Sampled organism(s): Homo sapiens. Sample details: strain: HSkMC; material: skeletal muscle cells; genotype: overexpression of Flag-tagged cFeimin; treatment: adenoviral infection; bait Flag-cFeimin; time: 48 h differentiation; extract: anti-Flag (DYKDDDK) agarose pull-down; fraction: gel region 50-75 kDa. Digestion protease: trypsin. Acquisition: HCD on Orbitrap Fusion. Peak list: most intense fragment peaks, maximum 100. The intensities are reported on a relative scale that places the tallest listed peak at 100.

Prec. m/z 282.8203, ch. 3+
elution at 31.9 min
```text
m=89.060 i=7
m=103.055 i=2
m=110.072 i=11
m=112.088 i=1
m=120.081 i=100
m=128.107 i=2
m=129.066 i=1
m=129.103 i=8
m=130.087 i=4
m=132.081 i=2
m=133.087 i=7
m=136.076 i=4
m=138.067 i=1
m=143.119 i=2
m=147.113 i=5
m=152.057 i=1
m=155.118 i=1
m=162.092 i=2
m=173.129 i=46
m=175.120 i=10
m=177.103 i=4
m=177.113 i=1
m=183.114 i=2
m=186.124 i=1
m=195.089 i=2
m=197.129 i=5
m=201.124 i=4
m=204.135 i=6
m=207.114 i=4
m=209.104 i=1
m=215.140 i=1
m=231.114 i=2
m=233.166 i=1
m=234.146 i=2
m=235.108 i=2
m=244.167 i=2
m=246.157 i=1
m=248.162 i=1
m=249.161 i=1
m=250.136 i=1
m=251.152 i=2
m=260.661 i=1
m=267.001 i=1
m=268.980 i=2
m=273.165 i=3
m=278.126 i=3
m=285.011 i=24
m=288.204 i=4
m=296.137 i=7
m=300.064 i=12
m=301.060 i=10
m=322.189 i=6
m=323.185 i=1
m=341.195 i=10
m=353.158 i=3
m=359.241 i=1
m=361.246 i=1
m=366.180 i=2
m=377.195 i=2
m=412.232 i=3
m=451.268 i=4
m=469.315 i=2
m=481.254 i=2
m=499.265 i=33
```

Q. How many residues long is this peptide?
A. Length: 8 residues.

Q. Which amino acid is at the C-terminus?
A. K, that is, lysine.

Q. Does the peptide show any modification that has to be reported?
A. No modifications to list.

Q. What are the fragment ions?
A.
- imm H, 110.072
- imm F, 120.081
- y1-H2O, 129.103
- y1-NH3, 130.087
- y1, 147.113
- SI-CO internal, 173.129
- SI-H2O internal, 183.114
- y2-H2O, 186.124
- HG internal, 195.089
- SI internal, 201.124
- y2, 204.135
- a2, 207.114
- AH internal, 209.104
- b2, 235.108
- y5^2, 250.136
- SAH-H2O internal, 278.126
- SAH internal, 296.137
- y3-H2O, 323.185
- y3, 341.195
- SAHG internal, 353.158
- y4, 412.232
- y5-H2O, 481.254
- y5, 499.265

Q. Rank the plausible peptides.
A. FSISAHGK
Probability correct: 99%
Lower-ranked matches: none

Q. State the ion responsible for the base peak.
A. The ion observed at m/z 120.081 is imm F. It represents the immonium ion of phenylalanine.

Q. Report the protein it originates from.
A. ATP-binding cassette sub-family F member 1 (ABCF1, Q8NE71), residues 309 to 316.

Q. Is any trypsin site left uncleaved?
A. No, none.

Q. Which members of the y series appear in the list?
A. y1, y2, y3, y4 and y5.